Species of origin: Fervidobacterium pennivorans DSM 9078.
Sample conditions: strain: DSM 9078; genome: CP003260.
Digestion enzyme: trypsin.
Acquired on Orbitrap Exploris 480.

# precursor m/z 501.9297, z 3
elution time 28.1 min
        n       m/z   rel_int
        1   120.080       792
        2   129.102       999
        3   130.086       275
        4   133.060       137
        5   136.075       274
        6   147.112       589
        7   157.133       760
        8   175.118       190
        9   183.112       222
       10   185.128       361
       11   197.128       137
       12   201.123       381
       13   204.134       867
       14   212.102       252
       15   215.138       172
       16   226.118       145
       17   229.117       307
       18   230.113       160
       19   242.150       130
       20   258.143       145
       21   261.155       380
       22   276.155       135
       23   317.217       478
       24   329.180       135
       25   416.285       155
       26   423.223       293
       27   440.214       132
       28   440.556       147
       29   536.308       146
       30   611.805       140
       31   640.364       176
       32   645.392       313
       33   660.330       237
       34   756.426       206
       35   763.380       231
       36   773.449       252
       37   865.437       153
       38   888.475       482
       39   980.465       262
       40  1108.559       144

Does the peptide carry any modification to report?
No modifications to list.

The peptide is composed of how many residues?
14 residues in total.

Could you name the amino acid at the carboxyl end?
Lysine [K].

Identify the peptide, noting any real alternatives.
* IAPNKDGNSAIFEK (99%)

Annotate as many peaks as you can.
immonium F = 120.080, y1-H2O = 129.102, y1-NH3 = 130.086, y1 = 147.112, a2 = 157.133, b2 = 185.128, y2-H2O = 258.143, y2 = 276.155, y3 = 423.223, b9-H2O²⁺ = 440.214, y12³⁺ = 440.556, y4 = 536.308, y11²⁺ = 611.805, y12²⁺ = 660.330, y8 = 865.437, y9 = 980.465, y10 = 1108.559
Likely co-fragmented peptide: LDQTQVIGK/2 at m/z 501.28, with y2 = 204.134, b2 = 229.117, y3 = 317.217, y4 = 416.285, y6 = 645.392, y7 = 773.449, y8 = 888.475